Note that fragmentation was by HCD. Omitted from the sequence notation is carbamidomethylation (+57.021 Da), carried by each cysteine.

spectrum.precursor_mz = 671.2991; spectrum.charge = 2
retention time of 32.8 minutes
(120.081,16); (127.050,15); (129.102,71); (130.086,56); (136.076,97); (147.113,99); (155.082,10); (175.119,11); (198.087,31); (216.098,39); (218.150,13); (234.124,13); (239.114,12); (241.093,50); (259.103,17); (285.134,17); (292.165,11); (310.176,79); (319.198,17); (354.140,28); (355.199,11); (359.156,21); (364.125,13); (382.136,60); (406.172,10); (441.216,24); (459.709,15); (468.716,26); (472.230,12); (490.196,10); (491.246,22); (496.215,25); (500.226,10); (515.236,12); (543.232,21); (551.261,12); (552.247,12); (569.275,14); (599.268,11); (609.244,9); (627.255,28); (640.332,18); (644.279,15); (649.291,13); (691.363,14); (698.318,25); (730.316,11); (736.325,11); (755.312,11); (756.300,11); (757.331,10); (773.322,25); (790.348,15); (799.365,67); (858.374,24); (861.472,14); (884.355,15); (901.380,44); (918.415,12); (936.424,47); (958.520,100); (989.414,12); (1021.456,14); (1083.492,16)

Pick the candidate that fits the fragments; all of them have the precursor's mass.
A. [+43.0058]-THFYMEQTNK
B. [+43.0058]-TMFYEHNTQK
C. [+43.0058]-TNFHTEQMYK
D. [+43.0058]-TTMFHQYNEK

It's C: [+43.0058]-TNFHTEQMYK. The b and y ions that match come to 2 for A, 2 for B, 16 for C and 2 for D.

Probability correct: 99%
Assignments: y1 at 147.113, y2 at 310.176, y3 at 441.216, y4 at 569.275, y5 at 698.318, y6 at 799.365, y7 at 936.424, y7^2 at 468.716, y8 at 1083.492, y9^2 at 599.268, b2 at 259.103, b3 at 406.172, b4 at 543.232, b5 at 644.279, b6 at 773.322, b7 at 901.380, y1-18 at 129.102, y1-17 at 130.086, y2-18 at 292.165, y4-18 at 551.261, y4-17 at 552.247, y7-18 at 918.415, y7-18^2 at 459.709, b2-18 at 241.093, b5-17 at 627.255, b6-18 at 755.312, b6-17 at 756.300, b7-17 at 884.355, a4 at 515.236, int(HT) at 239.114, int(FH) at 285.134, int(TEQ) at 359.156, int(TEQM) at 490.196, int(HTEQ) at 496.215, int(NFHT) at 500.226, imm(F) at 120.081, imm(Y) at 136.076